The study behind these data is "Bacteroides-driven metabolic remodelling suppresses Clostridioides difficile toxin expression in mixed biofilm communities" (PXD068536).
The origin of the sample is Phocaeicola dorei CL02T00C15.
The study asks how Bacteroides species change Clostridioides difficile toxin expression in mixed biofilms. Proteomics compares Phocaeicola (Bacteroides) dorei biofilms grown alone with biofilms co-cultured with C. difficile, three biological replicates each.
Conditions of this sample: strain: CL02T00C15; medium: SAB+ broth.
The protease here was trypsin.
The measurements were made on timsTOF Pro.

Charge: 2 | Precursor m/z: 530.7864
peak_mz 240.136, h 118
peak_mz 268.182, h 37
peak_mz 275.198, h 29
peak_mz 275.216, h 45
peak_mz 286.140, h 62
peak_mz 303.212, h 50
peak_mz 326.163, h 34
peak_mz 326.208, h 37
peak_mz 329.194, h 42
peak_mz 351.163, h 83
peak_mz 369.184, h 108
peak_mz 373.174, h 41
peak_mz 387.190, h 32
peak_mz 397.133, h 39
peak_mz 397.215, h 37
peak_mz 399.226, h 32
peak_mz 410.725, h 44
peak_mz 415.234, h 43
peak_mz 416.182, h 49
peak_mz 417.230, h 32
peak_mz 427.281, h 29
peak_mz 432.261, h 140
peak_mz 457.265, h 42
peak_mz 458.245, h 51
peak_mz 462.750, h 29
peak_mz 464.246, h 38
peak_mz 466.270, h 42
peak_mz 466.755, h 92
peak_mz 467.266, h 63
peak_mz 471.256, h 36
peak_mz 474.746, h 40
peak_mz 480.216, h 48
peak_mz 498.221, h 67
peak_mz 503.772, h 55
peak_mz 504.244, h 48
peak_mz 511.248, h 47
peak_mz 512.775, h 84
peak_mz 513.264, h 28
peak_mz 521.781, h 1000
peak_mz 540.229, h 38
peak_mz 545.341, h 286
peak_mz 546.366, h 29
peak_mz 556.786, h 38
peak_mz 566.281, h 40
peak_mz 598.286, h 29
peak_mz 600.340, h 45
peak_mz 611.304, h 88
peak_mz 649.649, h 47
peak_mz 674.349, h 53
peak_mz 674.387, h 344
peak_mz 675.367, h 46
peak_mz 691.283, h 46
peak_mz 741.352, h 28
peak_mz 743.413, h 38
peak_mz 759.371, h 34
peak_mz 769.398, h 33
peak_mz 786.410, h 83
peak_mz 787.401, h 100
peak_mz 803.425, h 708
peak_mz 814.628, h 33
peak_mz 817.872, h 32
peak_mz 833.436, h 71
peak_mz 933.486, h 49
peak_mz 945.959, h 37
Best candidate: EKEELEKR - 40% / KEEELEKR - 30%
Two adjacent residues could be the other way round.
Peak assignments (best match):
  240.136 b2-H2O
  303.212 y2
  369.184 b3-H2O
  387.190 b3
  415.234 y3-NH3
  432.261 y3
  457.265 y7-H2O^2+
  466.270 y7^2+
  498.221 b4-H2O
  521.781 precursor-H2O^2+
  545.341 y4
  611.304 b5-H2O
  674.387 y5
  786.410 y6-NH3
  803.425 y6